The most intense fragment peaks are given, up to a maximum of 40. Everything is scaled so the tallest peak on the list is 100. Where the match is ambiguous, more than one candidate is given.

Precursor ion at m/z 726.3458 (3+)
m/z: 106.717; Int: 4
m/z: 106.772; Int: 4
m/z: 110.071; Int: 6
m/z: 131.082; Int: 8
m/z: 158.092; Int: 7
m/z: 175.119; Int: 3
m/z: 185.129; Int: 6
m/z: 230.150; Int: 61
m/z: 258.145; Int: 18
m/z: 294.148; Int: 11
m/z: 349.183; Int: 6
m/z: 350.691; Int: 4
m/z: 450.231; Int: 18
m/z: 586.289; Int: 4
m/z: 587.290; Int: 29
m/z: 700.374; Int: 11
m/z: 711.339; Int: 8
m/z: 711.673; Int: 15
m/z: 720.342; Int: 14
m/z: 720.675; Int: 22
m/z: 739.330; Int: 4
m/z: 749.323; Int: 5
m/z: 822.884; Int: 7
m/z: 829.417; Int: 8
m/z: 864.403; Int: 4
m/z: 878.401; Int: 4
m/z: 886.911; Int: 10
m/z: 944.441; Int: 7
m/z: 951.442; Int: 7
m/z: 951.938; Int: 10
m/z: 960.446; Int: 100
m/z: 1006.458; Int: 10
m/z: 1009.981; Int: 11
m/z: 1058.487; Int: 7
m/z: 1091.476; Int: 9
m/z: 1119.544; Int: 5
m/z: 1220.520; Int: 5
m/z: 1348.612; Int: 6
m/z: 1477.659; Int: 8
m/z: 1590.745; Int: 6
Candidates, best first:
#1 [Carbamidomethyl]-TVFQSRDDINDEIHTSSR | more likely than not
Precursor neutral mass: 2176.016 Da
Annotation:
m/z: 106.717; Int: 4 "unknown"
m/z: 106.772; Int: 4 "unknown"
m/z: 110.071; Int: 6 "imm(H)"
m/z: 131.082; Int: 8 "a1"
m/z: 158.092; Int: 7 "y1-NH3"
m/z: 175.119; Int: 3 "y1"
m/z: 185.129; Int: 6 "unknown"
m/z: 230.150; Int: 61 "a2"
m/z: 258.145; Int: 18 "b2"
m/z: 294.148; Int: 11 "y5 2+"
m/z: 349.183; Int: 6 "y3"
m/z: 350.691; Int: 4 "y6 2+"
m/z: 450.231; Int: 18 "y4"
m/z: 586.289; Int: 4 "y10 2+"
m/z: 587.290; Int: 29 "y5"
m/z: 700.374; Int: 11 "y6"
m/z: 711.339; Int: 8 "unknown"
m/z: 711.673; Int: 15 "unknown"
m/z: 720.342; Int: 14 "prec-H2O 3+"
m/z: 720.675; Int: 22 "prec-NH3 3+"
m/z: 739.330; Int: 4 "b12 2+"
m/z: 749.323; Int: 5 "unknown"
m/z: 822.884; Int: 7 "y14 2+"
m/z: 829.417; Int: 8 "y7"
m/z: 864.403; Int: 4 "b14 2+"
m/z: 878.401; Int: 4 "y15-NH3 2+"
m/z: 886.911; Int: 10 "y15 2+"
m/z: 944.441; Int: 7 "y8"
m/z: 951.442; Int: 7 "y16-H2O 2+"
m/z: 951.938; Int: 10 "y16-NH3 2+"
m/z: 960.446; Int: 100 "y16 2+"
m/z: 1006.458; Int: 10 "b8"
m/z: 1009.981; Int: 11 "y17 2+"
m/z: 1058.487; Int: 7 "y9"
m/z: 1091.476; Int: 9 "unknown"
m/z: 1119.544; Int: 5 "b9"
m/z: 1220.520; Int: 5 "unknown"
m/z: 1348.612; Int: 6 "b11"
m/z: 1477.659; Int: 8 "b12"
m/z: 1590.745; Int: 6 "b13"

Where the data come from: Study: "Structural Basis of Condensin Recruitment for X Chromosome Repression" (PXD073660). Species of origin: Caenorhabditis elegans. Conditions of this sample: treatment: BS3 cross-linking; dose: 0.5 mM BS3; extract: in-gel trypsin digest of cross-linked bands. The digest was prepared with trypsin. The data come from Orbitrap Ascend.